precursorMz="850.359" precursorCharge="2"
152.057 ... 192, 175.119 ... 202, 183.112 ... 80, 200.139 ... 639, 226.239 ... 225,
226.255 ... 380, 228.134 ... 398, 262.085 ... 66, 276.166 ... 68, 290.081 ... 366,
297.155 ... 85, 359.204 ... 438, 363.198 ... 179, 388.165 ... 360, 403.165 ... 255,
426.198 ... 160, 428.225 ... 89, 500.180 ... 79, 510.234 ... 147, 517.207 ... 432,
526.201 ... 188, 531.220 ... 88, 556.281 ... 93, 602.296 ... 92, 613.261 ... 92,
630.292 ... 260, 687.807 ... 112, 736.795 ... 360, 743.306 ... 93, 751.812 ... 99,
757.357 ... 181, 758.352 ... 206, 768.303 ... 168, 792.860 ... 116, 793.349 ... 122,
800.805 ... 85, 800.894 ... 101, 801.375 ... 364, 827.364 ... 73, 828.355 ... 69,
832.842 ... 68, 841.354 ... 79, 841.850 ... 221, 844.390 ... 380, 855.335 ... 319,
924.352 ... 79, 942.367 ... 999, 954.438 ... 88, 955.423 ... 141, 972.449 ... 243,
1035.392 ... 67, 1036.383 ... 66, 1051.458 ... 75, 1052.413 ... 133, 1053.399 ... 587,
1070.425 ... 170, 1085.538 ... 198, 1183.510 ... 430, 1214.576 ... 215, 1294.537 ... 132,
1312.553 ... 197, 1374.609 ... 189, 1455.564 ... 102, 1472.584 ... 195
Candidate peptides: {"NLC[Carbamidomethyl]ELQSSNQS[Phospho]PSR": "secure, 98%"}
Modified residues: carbamidomethylation on C3 and phosphorylation on S11
Formula: C63H107N22O29PS
Share of listed intensity explained: 80%
Bonds covered: 10 of 13
Precursor neutral mass: 1698.703 Da
Order not fixed by the main ion series: N1-L2, N9-Q10, P12-S13
Peak assignments: 175.119 [y1], 200.139 [a2], 228.134 [b2], 262.085 [int(C[Carbamidomethyl]E-28)], 290.081 [int(C[Carbamidomethyl]E)], 359.204 [y3], 388.165 [b3], 403.165 [int(LC[Carbamidomethyl]E)], 428.225 [y4-98], 500.180 [b4-17], 517.207 [b4], 526.201 [y4], 531.220 [int(C[Carbamidomethyl]ELQ)], 556.281 [y5-98], 602.296 [a5], 613.261 [b5-17], 630.292 [b5], 687.807 [y12-98^2], 736.795 [y12^2], 757.357 [y7-98], 758.352 [b6], 768.303 [y6], 801.375 [prec-98^2], 827.364 [b7-18], 828.355 [b7-17], 841.354 [prec-18^2], 841.850 [prec-17^2], 844.390 [y8-98], 855.335 [y7], 924.352 [y8-18], 942.367 [y8], 972.449 [y9-98], 1052.413 [y9-18], 1053.399 [y9-17], 1070.425 [y9], 1085.538 [y10-98], 1183.510 [y10], 1214.576 [y11-98], 1294.537 [y11-18], 1312.553 [y11], 1374.609 [y12-98], 1455.564 [y12-17], 1472.584 [y12]

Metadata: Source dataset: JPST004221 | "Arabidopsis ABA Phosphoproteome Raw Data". The sample comes from Arabidopsis thaliana. Sample details: strain: Col-0; genotype: wild type; material: root; treatment: abscisic acid (ABA); dose: 50 µM; time: 0 min; extract: phosphopeptide enrichment (HAMMOC). Proteolysis: trypsin. The spectra come from Q Exactive, and fragmentation was by HCD.